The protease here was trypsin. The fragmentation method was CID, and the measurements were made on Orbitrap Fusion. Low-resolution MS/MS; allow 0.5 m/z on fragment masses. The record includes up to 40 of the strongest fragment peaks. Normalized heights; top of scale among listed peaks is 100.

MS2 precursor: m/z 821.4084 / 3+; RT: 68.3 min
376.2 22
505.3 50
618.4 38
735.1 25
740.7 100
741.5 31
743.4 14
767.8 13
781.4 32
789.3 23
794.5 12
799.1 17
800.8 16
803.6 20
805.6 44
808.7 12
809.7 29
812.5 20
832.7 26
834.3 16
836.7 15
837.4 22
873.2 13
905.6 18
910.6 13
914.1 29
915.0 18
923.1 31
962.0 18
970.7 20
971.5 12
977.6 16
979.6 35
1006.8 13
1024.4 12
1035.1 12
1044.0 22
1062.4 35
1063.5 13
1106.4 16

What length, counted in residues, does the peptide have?
It contains 19 residues.

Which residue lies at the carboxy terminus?
Lysine [K].

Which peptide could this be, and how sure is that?
LHISPSNMTNQNTNEYLEK(+229.16) (99%)

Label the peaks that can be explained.
- 376.2: y(1)
- 505.3: y(2)
- 618.4: y(3)
- 767.8: b(14)-H2O 2+
- 781.4: y(4)
- 905.6: y(13)-H2O 2+
- 910.6: y(5)
- 923.1: b(16) 2+
- 979.6: b(17) 2+
- 1006.8: y(15) 2+
- 1024.4: y(6)
- 1035.1: b(18)-H2O 2+
- 1044.0: b(18) 2+
- 1106.4: y(17) 2+

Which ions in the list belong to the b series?
b16, b17 and b18.